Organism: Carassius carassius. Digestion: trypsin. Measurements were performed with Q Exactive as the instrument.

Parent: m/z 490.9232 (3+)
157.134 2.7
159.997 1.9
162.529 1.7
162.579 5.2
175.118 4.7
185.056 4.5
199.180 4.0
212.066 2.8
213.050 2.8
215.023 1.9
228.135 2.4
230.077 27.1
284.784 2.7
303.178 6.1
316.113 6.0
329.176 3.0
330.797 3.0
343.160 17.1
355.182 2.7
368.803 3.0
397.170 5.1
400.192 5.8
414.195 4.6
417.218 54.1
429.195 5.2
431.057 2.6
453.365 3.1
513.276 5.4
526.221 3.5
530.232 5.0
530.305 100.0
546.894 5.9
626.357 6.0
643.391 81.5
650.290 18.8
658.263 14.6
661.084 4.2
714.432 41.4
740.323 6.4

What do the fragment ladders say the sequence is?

The precursor ion (m/z 490.9232, charge 3+) has a neutral mass of 1469.748 Da.

y series, read from the C-terminus, beginning at water plus a proton (19.018):
y1 175.118: +156.100 = R
y2 303.178: +128.060 = Q
y3 417.218: +114.040 = N
y4 530.305: +113.087 = L/I
y5 643.391: +113.086 = L/I
y6 714.432: +71.041 = A
Delta (MH+ - last y): 756.32 = unidentified residues

b ladder, starting at 1.007 for a proton, read from the N-terminus:
b2 230.077: +229.070 = a mass that would fit D + N
b3 343.160: +113.083 = L/I
b4 414.195: +71.035 = A
b6 658.263: +244.068 = a mass that would fit D + E

Across the two ladders, b 658.263 to the complement of y 714.432: 99.07 = V

So far the sequence reads [229.070]LA[244.068]VALLNQR, with masses in place of the unread parts. Leu and Ile weigh the same, so both are written L.

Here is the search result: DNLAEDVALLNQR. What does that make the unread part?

The gap of 229.070 is DN, calculated 229.070.
The gap of 244.068 is ED, calculated 244.070.
The peptide's calculated mass is 1469.747 Da.

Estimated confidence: near certain, 99%
Annotation: 175.118 -> y1, 212.066 -> b2-H2O, 213.050 -> b2-NH3, 228.135 -> int NL, 230.077 -> b2, 303.178 -> y2, 316.113 -> int AED, 343.160 -> b3, 397.170 -> b4-NH3, 400.192 -> y3-NH3, 414.195 -> b4, 417.218 -> y3, 429.195 -> int LAED, 513.276 -> y4-NH3, 526.221 -> b5-NH3, 530.305 -> y4, 626.357 -> y5-NH3, 643.391 -> y5, 658.263 -> b6, 714.432 -> y6